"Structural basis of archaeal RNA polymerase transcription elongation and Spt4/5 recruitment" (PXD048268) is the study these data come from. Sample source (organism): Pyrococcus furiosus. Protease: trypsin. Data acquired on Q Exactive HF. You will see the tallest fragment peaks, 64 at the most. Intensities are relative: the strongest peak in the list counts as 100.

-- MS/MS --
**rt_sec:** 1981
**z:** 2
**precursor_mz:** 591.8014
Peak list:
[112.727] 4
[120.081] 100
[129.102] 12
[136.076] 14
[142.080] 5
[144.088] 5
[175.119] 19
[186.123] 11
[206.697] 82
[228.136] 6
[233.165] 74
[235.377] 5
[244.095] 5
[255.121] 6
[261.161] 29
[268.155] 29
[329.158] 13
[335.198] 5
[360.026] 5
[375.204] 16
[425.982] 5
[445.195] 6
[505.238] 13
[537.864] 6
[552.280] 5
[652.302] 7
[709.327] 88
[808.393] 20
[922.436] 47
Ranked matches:
1) FLNVGFSGGER, secure
Chemical formula: C53H79N15O16
Matched intensity: 66%
Bonds covered: 6 of 10
Source protein: Fe-S cluster assembly ATPase SufC (sufC, A0A5C0XRP1)
Residues: 135-145
What each peak is: immonium F (120.081) | y(1)+ (175.119) | internal LN (228.136) | a(2)+ (233.165) | internal GGE (244.095) | b(2)+ (261.161) | b(3)+ (375.204) | y(5)+ (505.238) | y(6)+ (652.302) | y(7)+ (709.327) | y(8)+ (808.393) | y(9)+ (922.436)